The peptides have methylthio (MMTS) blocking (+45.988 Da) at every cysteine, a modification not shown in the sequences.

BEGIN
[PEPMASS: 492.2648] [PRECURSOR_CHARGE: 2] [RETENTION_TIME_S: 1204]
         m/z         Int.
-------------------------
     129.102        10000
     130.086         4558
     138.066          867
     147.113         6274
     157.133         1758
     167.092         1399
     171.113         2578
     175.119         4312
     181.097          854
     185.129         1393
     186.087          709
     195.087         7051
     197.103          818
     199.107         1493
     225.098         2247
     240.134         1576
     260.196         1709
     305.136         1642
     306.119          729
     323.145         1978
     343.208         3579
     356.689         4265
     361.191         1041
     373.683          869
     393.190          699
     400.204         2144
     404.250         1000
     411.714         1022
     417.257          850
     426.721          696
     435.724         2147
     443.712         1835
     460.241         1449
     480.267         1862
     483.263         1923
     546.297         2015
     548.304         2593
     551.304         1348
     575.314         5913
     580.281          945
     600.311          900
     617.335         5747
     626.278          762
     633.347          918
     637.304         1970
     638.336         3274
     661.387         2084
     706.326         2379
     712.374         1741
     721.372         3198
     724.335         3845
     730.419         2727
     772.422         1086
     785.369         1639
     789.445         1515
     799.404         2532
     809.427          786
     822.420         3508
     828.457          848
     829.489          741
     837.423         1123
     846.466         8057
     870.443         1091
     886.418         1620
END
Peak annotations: [(147.113, "y1"), (260.196, "y2"), (404.250, "y4"), (548.304, "y6"), (661.387, "y7"), (789.445, "y8"), (846.466, "y9"), (195.087, "b2"), (323.145, "b3"), (580.281, "b6"), (637.304, "b7"), (724.335, "b8"), (837.423, "b9"), (129.102, "y1-H2O"), (130.086, "y1-NH3"), (772.422, "y8-NH3"), (828.457, "y9-H2O"), (305.136, "b3-H2O"), (306.119, "b3-NH3"), (706.326, "b8-H2O"), (167.092, "a2"), (809.427, "a9"), (483.263, "parent-H2O^2+")]
Candidates:
1) HGQLGSGSLK (confident)
Calculated monoisotopic mass: 982.5196 Da
Intensity explained: 45%
Bond coverage: 8 of 9
Stretches of unproven order: G5-S6

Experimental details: Derived from Marchantia polymorpha. For digestion, trypsin was used. The instrument in this experiment was Orbitrap Exploris 480; ions were fragmented by HCD.